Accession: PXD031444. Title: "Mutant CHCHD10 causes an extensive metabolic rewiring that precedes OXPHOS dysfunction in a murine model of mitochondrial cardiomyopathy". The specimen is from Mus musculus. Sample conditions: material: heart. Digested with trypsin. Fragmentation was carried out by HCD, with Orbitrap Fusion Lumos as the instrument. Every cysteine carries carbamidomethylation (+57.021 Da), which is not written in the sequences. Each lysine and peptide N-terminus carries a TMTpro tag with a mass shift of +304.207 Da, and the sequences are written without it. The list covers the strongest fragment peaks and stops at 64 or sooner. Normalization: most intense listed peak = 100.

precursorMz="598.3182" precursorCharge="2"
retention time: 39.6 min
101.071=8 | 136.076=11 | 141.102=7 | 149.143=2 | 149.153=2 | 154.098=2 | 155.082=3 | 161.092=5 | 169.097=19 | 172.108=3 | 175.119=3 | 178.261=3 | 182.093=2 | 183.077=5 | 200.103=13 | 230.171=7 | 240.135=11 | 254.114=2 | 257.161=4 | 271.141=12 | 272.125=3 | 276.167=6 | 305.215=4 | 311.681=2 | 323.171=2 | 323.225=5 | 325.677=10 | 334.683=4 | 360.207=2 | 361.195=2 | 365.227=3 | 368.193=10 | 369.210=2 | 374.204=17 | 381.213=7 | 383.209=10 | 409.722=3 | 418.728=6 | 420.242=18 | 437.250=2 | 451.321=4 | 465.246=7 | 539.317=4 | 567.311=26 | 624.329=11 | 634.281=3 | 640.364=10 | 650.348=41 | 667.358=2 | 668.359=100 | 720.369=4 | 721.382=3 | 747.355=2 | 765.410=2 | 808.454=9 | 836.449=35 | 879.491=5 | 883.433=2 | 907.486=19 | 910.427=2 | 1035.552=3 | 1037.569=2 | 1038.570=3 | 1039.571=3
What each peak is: y2 at 161.092 | b1 at 420.242 | b2 at 567.311 | b3 at 668.359 | b4 at 765.410 | b5 at 836.449 | b6 at 907.486 | b7 at 1035.552 | y3-H2O at 271.141 | y3-NH3 at 272.125 | b3-H2O at 650.348 | a2 at 539.317 | a3 at 640.364 | a5 at 808.454 | a6 at 879.491 | internal-PA-CO at 141.102 | internal-PA at 169.097 | internal-AQ-CO at 172.108 | internal-AQ at 200.103 | internal-PAA at 240.135 | internal-PAAQ at 368.193 | imm Q at 101.071 | intact tag at 305.215
Putative peptide: DFTPAAQAA
Certainty: very strong
Mods: only the fixed ones; Intensity explained: 67%; Backbone bonds with an ion: 7 of 8; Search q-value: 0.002